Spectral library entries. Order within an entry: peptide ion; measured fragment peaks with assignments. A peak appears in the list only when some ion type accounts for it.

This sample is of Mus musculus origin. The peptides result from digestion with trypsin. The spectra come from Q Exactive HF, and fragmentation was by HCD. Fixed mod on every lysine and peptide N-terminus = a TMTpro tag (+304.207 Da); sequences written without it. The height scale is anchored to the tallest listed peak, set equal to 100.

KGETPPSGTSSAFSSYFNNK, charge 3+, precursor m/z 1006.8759
305.215	32	tag ion
451.321	100	y1
462.295	17	b3²⁺
512.820	25	b4²⁺
565.364	27	y2
653.390	8	b7²⁺
679.409	32	y3
709.525	6	a1
737.518	35	b1
766.935	5	b10-H2O²⁺
775.943	6	b10²⁺
810.450	9	b11-H2O²⁺
819.458	21	b11²⁺
826.477	38	y4
845.969	24	b12-H2O²⁺
854.974	17	b12²⁺
923.584	25	b3
989.538	7	y5
996.639	7	a4
1024.632	46	b4
1163.601	8	y7
Confidence in the match: very high, 99%

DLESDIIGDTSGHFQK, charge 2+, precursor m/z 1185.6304
110.072	10	immonium H
305.215	12	tag ion
420.243	53	b1
451.322	33	y1
533.328	14	b2
561.373	3	y2-H2O
562.355	11	y2-NH3
579.382	29	y2
634.378	8	a3
662.373	26	b3
726.451	40	y3
749.404	7	b4
822.909	7	b13²⁺
846.420	6	b5-H2O
854.948	2	y13²⁺
863.510	20	y4
864.432	100	b5
920.533	19	y5
949.518	5	a6
977.517	42	b6
1007.567	13	y6
1090.601	27	b7
1108.613	35	y7
1147.622	2	b8
1176.622	3	precursor-H2O²⁺
1223.637	7	y8
1262.650	16	b9
1280.663	28	y9
1345.683	2	b10-H2O
1393.753	14	y10
1506.829	11	y11
1507.747	7	b12
1616.812	6	a13
1644.812	6	b13
1791.882	2	b14
1919.934	3	b15
1951.011	7	y15
Confidence in the match: very high, 99%